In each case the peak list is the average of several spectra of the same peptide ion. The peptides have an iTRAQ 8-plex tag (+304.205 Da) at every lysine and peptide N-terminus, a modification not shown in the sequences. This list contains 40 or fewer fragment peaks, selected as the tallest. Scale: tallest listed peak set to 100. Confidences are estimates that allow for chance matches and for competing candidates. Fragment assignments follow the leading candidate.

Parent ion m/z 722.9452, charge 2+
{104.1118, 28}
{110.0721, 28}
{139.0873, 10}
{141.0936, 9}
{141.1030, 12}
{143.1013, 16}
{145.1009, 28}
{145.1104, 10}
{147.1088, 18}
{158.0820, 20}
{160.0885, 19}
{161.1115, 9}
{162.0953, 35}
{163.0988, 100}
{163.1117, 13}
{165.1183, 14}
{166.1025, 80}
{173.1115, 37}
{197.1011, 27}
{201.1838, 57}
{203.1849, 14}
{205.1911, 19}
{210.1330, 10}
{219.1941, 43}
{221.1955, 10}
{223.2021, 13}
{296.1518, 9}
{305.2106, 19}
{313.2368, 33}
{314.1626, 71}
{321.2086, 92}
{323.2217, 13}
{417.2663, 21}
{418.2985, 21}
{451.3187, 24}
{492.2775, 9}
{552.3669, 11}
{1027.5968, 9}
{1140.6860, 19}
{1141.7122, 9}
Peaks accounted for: 451.3187 y1 +K | 552.3669 y2 +T | 1027.5968 y7 | 418.2985 b1 +L | 305.2106 cleaved tag
Top hit: LTSSSITK
Estimated confidence: 0.90
PTMs: only the fixed ones; Molecular formula: C49[13C]14H113N15[15N]2O20; Matched intensity: 8%; Order taken from the database: T2-I6

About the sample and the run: Source species: Escherichia coli. The fragments were produced by HCD.